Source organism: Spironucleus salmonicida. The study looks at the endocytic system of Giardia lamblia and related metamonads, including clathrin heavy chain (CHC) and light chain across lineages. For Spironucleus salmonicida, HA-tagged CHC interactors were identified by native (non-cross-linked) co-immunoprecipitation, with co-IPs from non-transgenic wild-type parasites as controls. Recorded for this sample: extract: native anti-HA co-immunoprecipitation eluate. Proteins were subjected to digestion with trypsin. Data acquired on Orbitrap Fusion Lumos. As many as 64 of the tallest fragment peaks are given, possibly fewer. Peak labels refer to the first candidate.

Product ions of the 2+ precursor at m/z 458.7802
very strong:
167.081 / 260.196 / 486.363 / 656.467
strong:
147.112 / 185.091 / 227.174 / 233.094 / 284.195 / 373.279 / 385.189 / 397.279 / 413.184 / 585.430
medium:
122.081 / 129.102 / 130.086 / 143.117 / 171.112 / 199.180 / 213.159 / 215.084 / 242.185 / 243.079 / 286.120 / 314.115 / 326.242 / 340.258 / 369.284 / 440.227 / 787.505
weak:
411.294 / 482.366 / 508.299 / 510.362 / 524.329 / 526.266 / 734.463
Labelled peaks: y1 = 147.112; y2 = 260.196; y3 = 373.279; y4 = 486.363; y5 = 585.430; y6 = 656.467; y7 = 787.505; y1-H2O = 129.102; y1-NH3 = 130.086; y2-H2O = 242.185; b2-H2O = 243.079; b3-H2O = 314.115; b4-H2O = 413.184; b5-H2O = 526.266; a2 = 233.094; AV-CO internal = 143.117; AV internal = 171.112; LL-CO internal = 199.180; VL internal = 213.159; LL internal = 227.174; AVL internal = 284.195; VLL internal = 326.242; LLL internal = 340.258; AVLL internal = 397.279
Ranked matches:
- EMAVLLLK, 0.99
Elemental formula: C42H77N9O11S
Theoretical neutral mass: 915.5463 Da
Precursor error: -0.5 ppm
Matched intensity: 77%
Backbone bonds with an ion: 7 of 7
From protein: Clathrin heavy chain (SS50377_14164, V6LQ88)
Position in protein: 1047-1054
Species: Spironucleus salmonicida